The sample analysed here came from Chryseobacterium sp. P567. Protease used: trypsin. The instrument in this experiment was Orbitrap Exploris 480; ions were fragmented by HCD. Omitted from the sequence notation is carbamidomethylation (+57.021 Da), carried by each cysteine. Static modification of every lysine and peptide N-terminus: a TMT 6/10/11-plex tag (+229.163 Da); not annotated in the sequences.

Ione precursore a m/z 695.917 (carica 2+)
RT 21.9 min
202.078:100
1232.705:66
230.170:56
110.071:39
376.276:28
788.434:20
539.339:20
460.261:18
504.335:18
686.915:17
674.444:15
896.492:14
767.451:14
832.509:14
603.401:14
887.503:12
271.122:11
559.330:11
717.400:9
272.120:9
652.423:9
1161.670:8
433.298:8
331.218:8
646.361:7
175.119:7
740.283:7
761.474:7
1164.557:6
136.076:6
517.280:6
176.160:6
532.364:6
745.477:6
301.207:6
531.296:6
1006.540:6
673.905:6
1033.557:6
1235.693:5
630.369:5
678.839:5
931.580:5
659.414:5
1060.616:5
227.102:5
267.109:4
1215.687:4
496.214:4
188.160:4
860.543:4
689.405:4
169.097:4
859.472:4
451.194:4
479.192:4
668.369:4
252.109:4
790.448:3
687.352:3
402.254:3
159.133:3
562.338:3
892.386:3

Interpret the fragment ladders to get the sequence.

Neutral mass 1389.819 Da (precursor m/z 695.917, 2+).

y series, read from the C-terminus, beginning at water plus a proton (19.018):
y? 504.335: +485.317 = tentatively K(+229.16) + Q, order unknown
y? 603.401: +99.066 = V
y? 674.444: +71.043 = A
y? 745.477: +71.033 = A
y? 832.509: +87.032 = S
y? 931.580: +99.071 = V
y? 1060.616: +129.036 = E
Mass difference, last y ion to MH+: 330.21 = T with the terminal +229.16

b fragments, read from the N-terminus, starting with one proton (1.007):
b1 331.218: +330.211 = T with the terminal +229.16
b2 460.261: +129.043 = E
b3 559.330: +99.069 = V
b4 646.361: +87.031 = S
b5 717.400: +71.039 = A
b6 788.434: +71.034 = A
b7 887.503: +99.069 = V
Step from the final b ion to the whole peptide (MH+ - H2O): 485.31 = tentatively K(+229.16) + Q, order unknown

Result: TEVSAAV(485.317 Da), incomplete where a mass is shown.

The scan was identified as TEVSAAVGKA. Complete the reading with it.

485.317 Da is GK[TMT6plex]A, whose residues add up to 485.316.
The whole peptide comes to 1389.823 Da, against 1389.819 measured.

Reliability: firm, 99%
Assigned peaks:
| m/z | ion |
|---|---|
| 230.170 | tag ion |
| 788.434 | b6 |
| 460.261 | b2 |
| 504.335 | y3 |
| 686.915 | precursor-H2O²⁺ |
| 674.444 | y5 |
| 832.509 | y7 |
| 603.401 | y4 |
| 887.503 | b7 |
| 559.330 | b3 |
| 717.400 | b5 |
| 331.218 | b1 |
| 646.361 | b4 |
| 745.477 | y6 |
| 931.580 | y8 |
| 1060.616 | y9 |
| 689.405 | a5 |